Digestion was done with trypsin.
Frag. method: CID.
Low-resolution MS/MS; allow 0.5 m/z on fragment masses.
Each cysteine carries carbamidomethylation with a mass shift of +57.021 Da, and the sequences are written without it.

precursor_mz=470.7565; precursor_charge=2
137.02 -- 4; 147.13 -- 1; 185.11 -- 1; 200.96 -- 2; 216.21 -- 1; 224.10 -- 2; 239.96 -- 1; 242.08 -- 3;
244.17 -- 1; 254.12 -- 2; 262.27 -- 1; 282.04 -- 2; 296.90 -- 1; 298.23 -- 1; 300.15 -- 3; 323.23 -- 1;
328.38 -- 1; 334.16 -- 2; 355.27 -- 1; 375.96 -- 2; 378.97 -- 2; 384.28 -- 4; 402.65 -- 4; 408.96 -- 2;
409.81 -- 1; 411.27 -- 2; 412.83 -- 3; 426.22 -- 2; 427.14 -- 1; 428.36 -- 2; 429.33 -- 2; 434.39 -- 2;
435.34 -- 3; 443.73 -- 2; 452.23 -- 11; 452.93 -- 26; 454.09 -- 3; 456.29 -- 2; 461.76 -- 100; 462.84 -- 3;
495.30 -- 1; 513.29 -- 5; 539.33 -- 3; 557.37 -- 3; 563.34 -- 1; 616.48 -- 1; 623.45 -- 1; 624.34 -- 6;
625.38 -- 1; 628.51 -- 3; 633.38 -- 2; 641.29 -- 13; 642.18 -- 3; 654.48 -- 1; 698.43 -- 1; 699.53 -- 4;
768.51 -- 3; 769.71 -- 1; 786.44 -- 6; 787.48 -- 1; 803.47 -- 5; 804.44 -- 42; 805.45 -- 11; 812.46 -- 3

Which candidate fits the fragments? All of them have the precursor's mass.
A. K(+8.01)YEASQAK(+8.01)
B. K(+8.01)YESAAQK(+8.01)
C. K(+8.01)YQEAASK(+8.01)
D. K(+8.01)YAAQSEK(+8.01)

Answer: C (K(+8.01)YQEAASK(+8.01)).

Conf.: 99%
Matched peaks:
m/z 242.08: y2
m/z 300.15: b2
m/z 384.28: y4
m/z 428.36: b3
m/z 461.76: precursor-H2O++
m/z 513.29: y5
m/z 539.33: b4-H2O
m/z 557.37: b4
m/z 624.34: y6-NH3
m/z 625.38: y6-NH3 13C
m/z 628.51: b5
m/z 641.29: y6
m/z 642.18: y6 13C
m/z 699.53: b6
m/z 768.51: b7-H2O
m/z 804.44: y7
m/z 805.45: y7 13C